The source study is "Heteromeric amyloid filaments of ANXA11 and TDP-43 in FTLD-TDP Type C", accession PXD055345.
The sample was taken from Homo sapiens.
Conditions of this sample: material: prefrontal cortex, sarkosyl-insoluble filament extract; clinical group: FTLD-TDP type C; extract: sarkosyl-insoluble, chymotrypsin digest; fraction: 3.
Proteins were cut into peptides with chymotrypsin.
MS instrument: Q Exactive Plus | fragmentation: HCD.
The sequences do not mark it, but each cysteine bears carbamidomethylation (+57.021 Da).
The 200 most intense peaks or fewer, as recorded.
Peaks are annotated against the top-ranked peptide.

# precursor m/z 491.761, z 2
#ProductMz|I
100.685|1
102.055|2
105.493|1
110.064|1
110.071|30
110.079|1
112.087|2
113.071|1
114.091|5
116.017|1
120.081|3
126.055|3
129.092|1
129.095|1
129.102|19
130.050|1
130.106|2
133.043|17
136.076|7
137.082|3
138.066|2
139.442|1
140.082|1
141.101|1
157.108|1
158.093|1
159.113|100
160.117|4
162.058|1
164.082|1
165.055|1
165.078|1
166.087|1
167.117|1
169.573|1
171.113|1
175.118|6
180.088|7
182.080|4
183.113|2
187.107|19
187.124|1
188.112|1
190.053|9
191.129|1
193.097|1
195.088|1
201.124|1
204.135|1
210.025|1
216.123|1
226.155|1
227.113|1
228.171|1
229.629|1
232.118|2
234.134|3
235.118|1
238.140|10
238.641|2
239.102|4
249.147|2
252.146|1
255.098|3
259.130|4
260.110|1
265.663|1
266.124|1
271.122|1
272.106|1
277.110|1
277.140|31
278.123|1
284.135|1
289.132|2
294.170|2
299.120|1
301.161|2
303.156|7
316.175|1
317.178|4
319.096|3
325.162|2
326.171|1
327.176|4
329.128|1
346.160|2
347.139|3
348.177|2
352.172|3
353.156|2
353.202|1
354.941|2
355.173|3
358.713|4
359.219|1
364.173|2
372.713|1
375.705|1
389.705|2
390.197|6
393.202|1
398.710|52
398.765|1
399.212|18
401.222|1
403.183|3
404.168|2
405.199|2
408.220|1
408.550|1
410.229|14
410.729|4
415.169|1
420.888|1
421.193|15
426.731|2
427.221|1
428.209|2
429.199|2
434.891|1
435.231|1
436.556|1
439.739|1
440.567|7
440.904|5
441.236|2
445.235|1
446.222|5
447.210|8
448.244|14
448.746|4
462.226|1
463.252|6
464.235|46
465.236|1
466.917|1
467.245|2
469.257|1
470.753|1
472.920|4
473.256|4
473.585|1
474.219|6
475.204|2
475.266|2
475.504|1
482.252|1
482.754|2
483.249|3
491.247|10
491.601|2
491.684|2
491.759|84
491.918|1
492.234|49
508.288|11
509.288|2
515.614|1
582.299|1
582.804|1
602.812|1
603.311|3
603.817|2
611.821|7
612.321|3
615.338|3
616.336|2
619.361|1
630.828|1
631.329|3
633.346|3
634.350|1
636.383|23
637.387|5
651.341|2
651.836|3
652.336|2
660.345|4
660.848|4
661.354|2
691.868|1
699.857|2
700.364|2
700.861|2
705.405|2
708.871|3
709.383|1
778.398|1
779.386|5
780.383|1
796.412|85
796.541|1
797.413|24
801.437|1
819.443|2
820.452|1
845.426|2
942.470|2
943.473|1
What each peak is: Imm-R-17 (112.087), Imm-C(cam) (133.043), Imm-Y (136.076), a2 (159.113), a2 isotope (160.117), internal-IG (171.113), y1 (182.080), b2 (187.107), b2 isotope (188.112), y2 (239.102), internal-CK (289.132), b3-18 (329.128), b3 (347.139), b6^2+ (372.713), y6-17^2+ (390.197), y6^2+ (398.710), y6^2+ isotope (399.212), b7^2+ (401.222), internal-CKR (445.235), y7^2+ (448.244), y7^2+ isotope (448.746), precursor-18^2+ (482.754), precursor-17^2+ (483.249), precursor^2+ (491.759), y4 (508.288), y4 isotope (509.288), y5-17 (619.361), b5 (631.329), y5 (636.383), y5 isotope (637.387), y6-17 (779.386), y6-17 isotope (780.383), y6 (796.412), y6 isotope (797.413), b7 (801.437)
Hits:
1) SVCKRIGY: 99%
PTMs: only the fixed ones; Elemental formula: C42H71N13O12S; Calculated monoisotopic mass: 981.5066 Da; Matched intensity: 49%; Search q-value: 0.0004; Protein match: Endonuclease domain-containing 1 protein (ENDOD1, O94919); Location: 483-490; Organism: Homo sapiens; Measured neutral mass: 981.507 Da